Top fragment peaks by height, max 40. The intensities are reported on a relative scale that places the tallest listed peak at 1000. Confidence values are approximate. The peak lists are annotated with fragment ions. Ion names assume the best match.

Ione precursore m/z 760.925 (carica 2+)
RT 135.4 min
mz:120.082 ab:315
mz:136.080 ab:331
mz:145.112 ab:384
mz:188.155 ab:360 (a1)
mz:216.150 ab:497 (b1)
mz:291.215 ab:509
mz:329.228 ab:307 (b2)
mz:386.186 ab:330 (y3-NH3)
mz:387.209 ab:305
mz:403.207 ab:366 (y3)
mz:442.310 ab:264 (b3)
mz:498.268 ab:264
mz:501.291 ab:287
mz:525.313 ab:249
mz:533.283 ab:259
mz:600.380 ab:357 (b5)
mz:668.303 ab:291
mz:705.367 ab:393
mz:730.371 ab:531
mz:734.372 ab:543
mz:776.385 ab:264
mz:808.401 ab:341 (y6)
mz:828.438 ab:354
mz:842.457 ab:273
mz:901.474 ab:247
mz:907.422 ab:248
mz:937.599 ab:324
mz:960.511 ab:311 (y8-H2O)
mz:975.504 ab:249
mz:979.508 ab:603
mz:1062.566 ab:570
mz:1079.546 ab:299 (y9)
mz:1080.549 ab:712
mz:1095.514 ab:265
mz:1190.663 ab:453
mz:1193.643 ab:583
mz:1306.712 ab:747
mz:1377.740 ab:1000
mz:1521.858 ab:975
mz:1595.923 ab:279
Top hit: [iTRAQ4plex]-ALLTGLLYEPMR
Estimated confidence: firm, 99%
Share of listed intensity explained: 21%
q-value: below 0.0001
Protein: Uncharacterized protein (DN052_07885, A0A2W1K320)
Protein's organism: Acidithiobacillus ferrooxidans
Precursor neutral mass: 1519.835 Da
Order taken from the database: T4-G5, L7-E9, P10-R12

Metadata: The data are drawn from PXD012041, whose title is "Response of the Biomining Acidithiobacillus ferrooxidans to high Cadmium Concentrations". The sample under study is from Acidithiobacillus ferrooxidans ATCC 53993. Conditions of this sample: strain: ATCC 53993; material: cells; itraq mix: control (114), adapted to 100 mM CdSO4 (115), 60 min shock in 75 mM CdSO4 (116). Digestion of the proteins employed trypsin. The instrument used was TripleTOF 5600.